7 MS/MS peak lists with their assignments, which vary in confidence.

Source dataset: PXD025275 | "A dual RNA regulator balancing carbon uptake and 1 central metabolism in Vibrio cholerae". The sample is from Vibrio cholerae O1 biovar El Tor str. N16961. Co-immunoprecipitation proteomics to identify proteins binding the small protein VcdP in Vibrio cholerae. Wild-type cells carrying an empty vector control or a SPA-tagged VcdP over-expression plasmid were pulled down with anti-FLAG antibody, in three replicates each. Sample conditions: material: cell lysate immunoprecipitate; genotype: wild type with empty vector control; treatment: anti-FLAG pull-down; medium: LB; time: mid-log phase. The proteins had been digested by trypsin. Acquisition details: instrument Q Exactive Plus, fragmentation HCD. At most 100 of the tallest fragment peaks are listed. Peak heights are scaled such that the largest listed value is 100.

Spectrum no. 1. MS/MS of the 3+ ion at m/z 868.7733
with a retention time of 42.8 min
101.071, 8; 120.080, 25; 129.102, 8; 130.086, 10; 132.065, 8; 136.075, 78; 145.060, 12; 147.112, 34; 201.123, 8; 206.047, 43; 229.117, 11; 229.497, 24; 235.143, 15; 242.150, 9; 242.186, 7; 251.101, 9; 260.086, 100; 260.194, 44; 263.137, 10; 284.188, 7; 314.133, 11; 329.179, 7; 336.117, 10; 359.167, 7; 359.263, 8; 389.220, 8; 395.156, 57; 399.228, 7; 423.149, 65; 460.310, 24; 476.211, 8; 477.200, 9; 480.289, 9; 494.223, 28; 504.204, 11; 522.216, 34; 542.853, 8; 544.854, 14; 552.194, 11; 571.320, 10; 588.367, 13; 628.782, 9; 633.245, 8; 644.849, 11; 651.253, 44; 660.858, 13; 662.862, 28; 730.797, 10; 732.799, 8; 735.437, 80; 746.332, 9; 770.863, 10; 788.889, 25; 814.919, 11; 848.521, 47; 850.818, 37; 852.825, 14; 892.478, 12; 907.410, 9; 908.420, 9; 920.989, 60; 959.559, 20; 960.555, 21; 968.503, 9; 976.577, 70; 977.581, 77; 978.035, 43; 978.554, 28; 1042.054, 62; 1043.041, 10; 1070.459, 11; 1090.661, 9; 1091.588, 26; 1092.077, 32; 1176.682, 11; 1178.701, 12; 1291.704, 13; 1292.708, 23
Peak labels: no ion series assigned
Possible identities: unassigned

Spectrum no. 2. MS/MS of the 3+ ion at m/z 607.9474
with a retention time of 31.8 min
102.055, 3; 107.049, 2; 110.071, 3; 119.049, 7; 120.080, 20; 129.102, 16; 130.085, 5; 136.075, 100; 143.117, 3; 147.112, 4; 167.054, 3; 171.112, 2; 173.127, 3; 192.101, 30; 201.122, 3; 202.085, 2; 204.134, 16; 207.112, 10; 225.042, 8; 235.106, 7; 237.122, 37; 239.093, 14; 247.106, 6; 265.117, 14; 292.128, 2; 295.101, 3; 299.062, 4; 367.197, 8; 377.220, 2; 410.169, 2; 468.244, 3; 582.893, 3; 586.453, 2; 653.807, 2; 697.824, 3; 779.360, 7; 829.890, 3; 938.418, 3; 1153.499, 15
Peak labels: 147.11 (y(1) +K) | 204.13 (y(2) +G) | 367.20 (y(3) +Y) | 468.24 (y(4) +T) | 938.42 (y(8)) | 1153.50 (y(11) +GGT) | 697.82 (y(14)++ +AGI) | 779.36 (y(15)++ +Y) | 829.89 (y(16)++ +T) | 265.12 (b(2) +YT) | 129.10 (y(1)-H2O) | 130.09 (y(1)-NH3) | 247.11 (b(2)-H2O) | 410.17 (b(3)-H2O) | 237.12 (a(2)) | 143.12 (int. GI-CO) | 171.11 (int. GI) | 173.13 (int. VT-CO) | 201.12 (int. VT) | 207.11 (int. YA-CO) | 235.11 (int. YA) | 292.13 (int. YAG) | 136.08 (imm(Y))
Possible identities: {"YTYAGIGGTYGEVTYGK plus a sodium ion in place of a proton (+21.982 Da), site not determined": "strong, 90%"}

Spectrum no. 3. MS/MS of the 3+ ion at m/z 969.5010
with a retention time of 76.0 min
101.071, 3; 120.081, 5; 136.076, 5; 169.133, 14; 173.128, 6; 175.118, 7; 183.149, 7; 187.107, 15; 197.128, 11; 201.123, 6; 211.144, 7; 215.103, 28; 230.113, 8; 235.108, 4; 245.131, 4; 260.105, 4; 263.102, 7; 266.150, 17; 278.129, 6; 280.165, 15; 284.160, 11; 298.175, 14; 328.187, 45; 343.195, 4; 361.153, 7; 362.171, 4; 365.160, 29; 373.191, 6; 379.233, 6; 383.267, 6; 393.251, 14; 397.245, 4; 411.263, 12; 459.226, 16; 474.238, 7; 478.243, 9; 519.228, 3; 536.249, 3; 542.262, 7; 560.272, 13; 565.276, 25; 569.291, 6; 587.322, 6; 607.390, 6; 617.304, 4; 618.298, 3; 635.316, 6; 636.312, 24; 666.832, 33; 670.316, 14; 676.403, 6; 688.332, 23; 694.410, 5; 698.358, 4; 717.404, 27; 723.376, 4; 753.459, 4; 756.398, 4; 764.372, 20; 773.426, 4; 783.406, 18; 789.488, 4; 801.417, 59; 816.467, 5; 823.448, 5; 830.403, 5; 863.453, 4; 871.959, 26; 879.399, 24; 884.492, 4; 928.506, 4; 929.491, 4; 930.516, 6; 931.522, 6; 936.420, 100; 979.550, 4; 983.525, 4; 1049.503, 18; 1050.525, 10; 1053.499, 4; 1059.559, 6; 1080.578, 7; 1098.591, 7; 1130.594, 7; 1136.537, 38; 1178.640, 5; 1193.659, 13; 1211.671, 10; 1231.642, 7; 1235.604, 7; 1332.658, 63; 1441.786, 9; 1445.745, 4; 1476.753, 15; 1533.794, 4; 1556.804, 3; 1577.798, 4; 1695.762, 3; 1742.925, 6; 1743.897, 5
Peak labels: 175.12 (y(1) +R) | 717.40 (y(6)) | 816.47 (y(7) +V) | 930.52 (y(8) +N) | 1059.56 (y(9) +E) | 1130.59 (y(10) +A) | 1231.64 (y(11) +T) | 1441.79 (y(13) +PL) | 1556.80 (y(14) +N[Deamidated]) | 1742.93 (y(16) +SV) | 871.96 (y(16)++) | 260.11 (b(2) +QM) | 373.19 (b(3) +I) | 536.25 (b(4) +Y) | 635.32 (b(5) +V) | 863.45 (y(16)-NH3++) | 519.23 (b(4)-NH3) | 617.30 (b(5)-H2O) | 618.30 (b(5)-NH3) | 1332.66 (b(12)-H2O) | 101.07 (a(1)) | 120.08 (imm(F)) | 136.08 (imm(Y)) | 931.52 (y(8) 13C)
Possible identities: {"QMIYVPGDLFSVN[Deamidated]PLTAENVPNLFAR": "moderate, 75%", "QMIYVPGDLFSVNPLTAENVPNLFAR at M+1": "very weak, 15%"}
A deamidated peptide is hard to tell from a heavier isotope of the unmodified one.

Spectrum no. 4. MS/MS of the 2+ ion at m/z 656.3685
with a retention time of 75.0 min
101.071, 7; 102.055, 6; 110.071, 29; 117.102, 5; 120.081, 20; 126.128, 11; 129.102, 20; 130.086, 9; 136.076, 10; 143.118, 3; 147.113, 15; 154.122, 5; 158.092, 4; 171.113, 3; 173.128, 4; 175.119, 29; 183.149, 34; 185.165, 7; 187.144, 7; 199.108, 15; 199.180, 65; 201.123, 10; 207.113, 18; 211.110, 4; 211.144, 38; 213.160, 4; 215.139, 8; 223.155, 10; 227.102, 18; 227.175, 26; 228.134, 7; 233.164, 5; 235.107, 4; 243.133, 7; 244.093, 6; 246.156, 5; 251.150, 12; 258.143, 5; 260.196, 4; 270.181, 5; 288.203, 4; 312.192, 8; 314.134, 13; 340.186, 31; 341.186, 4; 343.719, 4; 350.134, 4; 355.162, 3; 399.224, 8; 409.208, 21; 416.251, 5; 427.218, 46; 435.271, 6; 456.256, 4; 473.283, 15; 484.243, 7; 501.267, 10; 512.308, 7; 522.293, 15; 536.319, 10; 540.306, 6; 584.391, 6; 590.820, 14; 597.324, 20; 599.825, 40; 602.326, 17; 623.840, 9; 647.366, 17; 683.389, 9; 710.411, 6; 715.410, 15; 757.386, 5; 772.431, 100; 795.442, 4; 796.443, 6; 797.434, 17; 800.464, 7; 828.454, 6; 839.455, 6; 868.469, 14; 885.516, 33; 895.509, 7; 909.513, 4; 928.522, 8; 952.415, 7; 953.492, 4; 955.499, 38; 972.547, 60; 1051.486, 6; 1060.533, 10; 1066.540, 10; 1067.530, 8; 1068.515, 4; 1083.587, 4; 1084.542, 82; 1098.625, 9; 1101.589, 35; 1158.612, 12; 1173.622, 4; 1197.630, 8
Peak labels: 175.12 (y(1) +R) | 288.20 (y(2) +I) | 435.27 (y(3) +F) | 536.32 (y(4) +T) | 683.39 (y(5) +F) | 797.43 (y(6) +N) | 868.47 (y(7) +A) | 955.50 (y(8) +S) | 1084.54 (y(9) +E) | 1197.63 (y(10) +I) | 227.18 (b(2) +II) | 158.09 (y(1)-NH3) | 1066.54 (y(9)-H2O) | 757.39 (b(7)-H2O) | 199.18 (a(2)) | 102.06 (imm(E)) | 120.08 (imm(F))
Possible identities: {"IIESANFTFIR at M+1": "strong, 90%"}

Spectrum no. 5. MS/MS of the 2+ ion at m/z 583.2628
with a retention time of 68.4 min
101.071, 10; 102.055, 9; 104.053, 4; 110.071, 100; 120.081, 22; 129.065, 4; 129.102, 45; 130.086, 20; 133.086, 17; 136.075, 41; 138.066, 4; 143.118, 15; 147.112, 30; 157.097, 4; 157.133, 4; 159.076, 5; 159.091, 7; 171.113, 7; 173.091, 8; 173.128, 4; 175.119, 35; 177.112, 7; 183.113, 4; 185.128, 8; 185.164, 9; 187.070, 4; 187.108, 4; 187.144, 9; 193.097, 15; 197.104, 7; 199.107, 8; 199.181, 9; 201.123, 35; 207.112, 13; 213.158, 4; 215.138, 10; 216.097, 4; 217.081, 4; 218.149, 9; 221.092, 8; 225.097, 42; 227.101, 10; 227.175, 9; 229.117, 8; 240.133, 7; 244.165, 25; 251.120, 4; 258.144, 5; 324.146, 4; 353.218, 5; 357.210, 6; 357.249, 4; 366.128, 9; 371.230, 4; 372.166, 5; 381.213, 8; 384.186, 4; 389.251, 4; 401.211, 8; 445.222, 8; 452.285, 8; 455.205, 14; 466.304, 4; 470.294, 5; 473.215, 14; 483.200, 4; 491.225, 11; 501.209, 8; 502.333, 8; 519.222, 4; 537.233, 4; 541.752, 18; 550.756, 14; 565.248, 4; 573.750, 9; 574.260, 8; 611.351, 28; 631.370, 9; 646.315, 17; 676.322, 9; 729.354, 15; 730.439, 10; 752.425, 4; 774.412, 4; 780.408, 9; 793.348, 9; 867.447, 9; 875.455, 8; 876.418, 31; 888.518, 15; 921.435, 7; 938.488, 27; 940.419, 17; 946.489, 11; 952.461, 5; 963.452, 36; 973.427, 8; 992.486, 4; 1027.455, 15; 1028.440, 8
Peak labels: 175.12 (y(1) +R) | 401.21 (y(3) +PE) | 646.32 (y(6) +GST) | 793.35 (y(7) +M[Oxidation]) | 940.42 (y(8) +F) | 1027.46 (y(9) +S) | 225.10 (b(2) +HS) | 372.17 (b(3) +F) | 384.19 (y(3)-NH3) | 729.35 (y(7)-CH4SO) | 876.42 (y(8)-CH4SO) | 963.45 (y(9)-CH4SO) | 455.21 (b(4)-CH4SO) | 197.10 (a(2)) | 550.76 (prec-CH4SO++) | 573.75 (prec-H2O++) | 102.06 (imm(E)) | 104.05 (imm(M)) | 110.07 (imm(H)) | 120.08 (imm(F))
Possible identities: {"HSFM[Oxidation]GSTPER at M+1": "very strong, 99%"}

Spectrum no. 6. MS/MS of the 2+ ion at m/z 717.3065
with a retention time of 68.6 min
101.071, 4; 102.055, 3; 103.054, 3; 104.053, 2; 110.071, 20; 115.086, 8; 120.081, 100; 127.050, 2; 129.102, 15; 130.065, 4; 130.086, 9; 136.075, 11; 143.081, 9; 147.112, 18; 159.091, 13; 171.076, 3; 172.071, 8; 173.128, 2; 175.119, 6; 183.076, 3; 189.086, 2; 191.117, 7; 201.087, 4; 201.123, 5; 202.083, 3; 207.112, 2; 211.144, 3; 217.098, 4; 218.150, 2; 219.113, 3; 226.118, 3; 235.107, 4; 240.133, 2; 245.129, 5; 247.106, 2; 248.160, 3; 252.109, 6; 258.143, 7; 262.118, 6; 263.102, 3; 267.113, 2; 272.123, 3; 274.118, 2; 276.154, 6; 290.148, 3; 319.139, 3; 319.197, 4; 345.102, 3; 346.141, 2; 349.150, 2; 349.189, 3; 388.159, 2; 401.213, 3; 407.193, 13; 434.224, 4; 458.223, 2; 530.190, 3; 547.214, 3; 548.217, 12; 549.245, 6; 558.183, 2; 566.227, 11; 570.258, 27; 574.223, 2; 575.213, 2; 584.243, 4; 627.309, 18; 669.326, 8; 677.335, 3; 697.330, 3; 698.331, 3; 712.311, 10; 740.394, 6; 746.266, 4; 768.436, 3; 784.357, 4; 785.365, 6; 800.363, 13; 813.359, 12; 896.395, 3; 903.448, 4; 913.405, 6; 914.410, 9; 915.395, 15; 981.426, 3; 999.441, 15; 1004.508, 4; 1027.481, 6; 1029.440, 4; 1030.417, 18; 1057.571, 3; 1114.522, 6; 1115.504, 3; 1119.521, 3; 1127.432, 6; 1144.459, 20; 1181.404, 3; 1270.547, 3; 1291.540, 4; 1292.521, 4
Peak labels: 147.11 (y(1) +K) | 276.15 (y(2) +E) | 407.19 (y(3) +M) | 570.26 (y(4) +Y) | 669.33 (y(5) +V) | 800.36 (y(6) +M) | 915.40 (y(7) +D) | 1030.42 (y(8) +N[Deamidated]) | 1144.46 (y(9) +N) | 1291.54 (y(10) +F) | 143.08 (b(2) +AA) | 290.15 (b(3) +F) | 129.10 (y(1)-H2O) | 130.09 (y(1)-NH3) | 258.14 (y(2)-H2O) | 1127.43 (y(9)-NH3) | 115.09 (a(2)) | 191.12 (int. AF-CO) | 219.11 (int. AF) | 262.12 (int. FN) | 345.10 (int. NN[Deamidated]D) | 346.14 (int. DMV) | 102.06 (imm(E)) | 104.05 (imm(M)) | 120.08 (imm(F)) | 136.08 (imm(Y))
Possible identities: {"AAFNN[Deamidated]DMVYMEK": "strong, 90%", "AAFN[Deamidated]NDMVYMEK": "very weak, 5%"}
The peaks do not settle the modification site.

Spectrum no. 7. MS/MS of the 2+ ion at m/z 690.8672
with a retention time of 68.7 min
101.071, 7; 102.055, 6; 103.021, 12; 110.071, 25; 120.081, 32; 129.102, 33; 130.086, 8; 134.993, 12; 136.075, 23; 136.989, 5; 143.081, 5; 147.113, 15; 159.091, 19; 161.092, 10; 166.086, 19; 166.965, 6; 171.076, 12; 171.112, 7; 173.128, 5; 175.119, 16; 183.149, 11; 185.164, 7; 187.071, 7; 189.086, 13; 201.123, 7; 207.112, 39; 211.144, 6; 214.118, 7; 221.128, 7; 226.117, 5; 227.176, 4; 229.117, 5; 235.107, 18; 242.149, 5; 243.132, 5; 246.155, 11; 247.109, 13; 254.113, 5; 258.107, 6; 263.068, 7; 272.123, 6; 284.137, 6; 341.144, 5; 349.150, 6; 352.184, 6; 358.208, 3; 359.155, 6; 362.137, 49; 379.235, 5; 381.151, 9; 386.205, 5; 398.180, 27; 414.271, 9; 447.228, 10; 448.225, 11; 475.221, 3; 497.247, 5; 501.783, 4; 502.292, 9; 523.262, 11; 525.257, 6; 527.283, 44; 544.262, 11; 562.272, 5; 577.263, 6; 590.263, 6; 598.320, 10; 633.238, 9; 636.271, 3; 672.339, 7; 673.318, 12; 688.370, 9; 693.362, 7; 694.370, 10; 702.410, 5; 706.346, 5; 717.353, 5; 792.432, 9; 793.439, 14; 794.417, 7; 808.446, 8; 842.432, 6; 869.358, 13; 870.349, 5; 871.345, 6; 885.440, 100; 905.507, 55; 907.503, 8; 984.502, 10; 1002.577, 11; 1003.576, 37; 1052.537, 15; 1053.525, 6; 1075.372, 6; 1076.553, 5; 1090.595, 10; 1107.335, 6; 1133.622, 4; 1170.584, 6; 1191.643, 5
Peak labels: 147.11 (y(1) +K) | 527.28 (y(5)) | 598.32 (y(6) +A) | 808.45 (y(8) +PI) | 905.51 (y(9) +P) | 1133.62 (y(11) +DL) | 247.11 (b(2) +VM[Oxidation]) | 362.14 (b(3) +D) | 475.22 (b(4) +L) | 129.10 (y(1)-H2O) | 130.09 (y(1)-NH3) | 201.12 (y(2)-NH3) | 694.37 (y(7)-NH3) | 447.23 (a(4))
Possible identities: {"VM[Oxidation]DLPPIAPPDAK at M+1": "very strong, 99%"}